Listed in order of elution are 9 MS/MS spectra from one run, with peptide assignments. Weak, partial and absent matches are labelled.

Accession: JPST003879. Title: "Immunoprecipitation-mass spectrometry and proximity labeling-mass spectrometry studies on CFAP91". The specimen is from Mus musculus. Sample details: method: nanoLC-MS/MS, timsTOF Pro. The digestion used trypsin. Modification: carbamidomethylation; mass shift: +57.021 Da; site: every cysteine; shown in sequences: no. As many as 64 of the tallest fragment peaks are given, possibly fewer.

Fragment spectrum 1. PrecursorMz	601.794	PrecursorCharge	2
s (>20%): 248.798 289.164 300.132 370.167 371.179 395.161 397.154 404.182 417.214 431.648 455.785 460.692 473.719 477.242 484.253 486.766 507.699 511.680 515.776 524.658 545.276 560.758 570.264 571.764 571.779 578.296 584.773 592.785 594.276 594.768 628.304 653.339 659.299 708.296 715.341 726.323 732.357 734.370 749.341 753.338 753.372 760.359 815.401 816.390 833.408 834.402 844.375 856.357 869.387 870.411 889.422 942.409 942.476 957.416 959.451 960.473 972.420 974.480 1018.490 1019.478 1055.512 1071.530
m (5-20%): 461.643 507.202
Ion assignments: no ion series assigned
Interpretation: unassigned

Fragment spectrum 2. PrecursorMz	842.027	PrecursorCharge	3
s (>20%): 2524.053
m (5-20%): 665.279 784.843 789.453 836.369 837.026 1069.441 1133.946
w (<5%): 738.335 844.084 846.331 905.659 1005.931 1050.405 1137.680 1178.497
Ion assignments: no ion series assigned
Interpretation: not identified

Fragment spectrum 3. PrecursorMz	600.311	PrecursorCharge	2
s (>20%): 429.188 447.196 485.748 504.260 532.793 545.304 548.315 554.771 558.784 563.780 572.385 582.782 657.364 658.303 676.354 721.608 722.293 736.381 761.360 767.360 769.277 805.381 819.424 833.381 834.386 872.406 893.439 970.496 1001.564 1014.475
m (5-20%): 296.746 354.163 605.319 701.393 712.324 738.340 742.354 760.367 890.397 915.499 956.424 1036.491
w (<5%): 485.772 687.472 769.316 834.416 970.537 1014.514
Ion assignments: no ion series assigned
Interpretation: no confident match

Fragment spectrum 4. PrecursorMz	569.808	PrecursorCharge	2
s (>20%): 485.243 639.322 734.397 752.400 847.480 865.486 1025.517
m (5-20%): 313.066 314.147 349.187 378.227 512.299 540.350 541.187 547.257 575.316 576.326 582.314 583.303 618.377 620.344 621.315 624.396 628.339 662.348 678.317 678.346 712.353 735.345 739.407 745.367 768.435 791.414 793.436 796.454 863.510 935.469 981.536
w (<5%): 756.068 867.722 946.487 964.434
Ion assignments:
  485.243 y5
  639.322 y7
  752.400 y8
  865.486 y9
  1025.517 y10
  791.414 b7
  935.469 b9
  621.315 y7-H2O
  734.397 y8-H2O
  847.480 y9-H2O
Interpretation: ICLLGPHGSGK
Estimated probability: 99%

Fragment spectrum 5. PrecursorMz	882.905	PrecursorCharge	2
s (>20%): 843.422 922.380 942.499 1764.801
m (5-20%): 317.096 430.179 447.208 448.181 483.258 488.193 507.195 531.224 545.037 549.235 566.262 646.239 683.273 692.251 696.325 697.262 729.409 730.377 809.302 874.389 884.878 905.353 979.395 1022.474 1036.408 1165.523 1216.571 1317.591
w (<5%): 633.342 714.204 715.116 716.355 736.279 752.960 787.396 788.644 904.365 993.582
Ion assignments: no ion series assigned
Interpretation: unassigned

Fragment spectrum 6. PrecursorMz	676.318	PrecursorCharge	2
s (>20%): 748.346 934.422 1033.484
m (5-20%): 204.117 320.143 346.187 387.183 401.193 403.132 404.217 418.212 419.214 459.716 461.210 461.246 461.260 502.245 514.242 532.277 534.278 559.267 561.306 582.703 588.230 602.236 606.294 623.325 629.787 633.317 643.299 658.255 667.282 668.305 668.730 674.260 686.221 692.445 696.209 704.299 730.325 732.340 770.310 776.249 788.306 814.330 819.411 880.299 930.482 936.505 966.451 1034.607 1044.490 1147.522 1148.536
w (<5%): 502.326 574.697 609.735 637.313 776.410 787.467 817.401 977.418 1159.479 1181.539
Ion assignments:
  819.411 y7
  418.212 b4
  934.422 b9
  1044.490 b10-H2O
Interpretation: RSSSDRASSQDR
Estimated probability: 25%

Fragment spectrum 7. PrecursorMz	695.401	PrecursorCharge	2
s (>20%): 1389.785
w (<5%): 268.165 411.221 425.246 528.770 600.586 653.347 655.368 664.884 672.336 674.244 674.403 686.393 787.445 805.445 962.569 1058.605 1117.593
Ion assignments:
  805.445 y7
  787.445 y7-H2O
  411.221 b4-H2O
  686.393 p-H2O++
  1389.785 p
Interpretation: [+42.0106]-TATLRPYLSAVR
Estimated probability: 60%

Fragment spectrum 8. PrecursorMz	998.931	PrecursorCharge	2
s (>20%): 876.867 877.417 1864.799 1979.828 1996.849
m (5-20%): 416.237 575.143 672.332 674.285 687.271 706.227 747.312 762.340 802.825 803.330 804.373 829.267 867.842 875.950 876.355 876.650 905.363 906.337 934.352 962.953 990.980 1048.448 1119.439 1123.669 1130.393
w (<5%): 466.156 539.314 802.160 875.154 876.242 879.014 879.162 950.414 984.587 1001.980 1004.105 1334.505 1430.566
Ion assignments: no ion series assigned
Interpretation: no peptide assigned

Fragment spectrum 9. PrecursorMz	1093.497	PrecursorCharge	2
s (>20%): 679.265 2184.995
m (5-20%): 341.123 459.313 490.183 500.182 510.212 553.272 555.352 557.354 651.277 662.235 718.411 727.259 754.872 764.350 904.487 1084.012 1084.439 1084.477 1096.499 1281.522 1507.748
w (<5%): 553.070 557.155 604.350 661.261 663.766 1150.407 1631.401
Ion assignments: no ion series assigned
Interpretation: not identified
Seems to contain ions of: TDQGNYPTCMIWYPPLTK, 2+, precursor 1093.00. Ions: y5 555.352, b6 679.265, y6 718.411, y7 904.487, b11 1281.522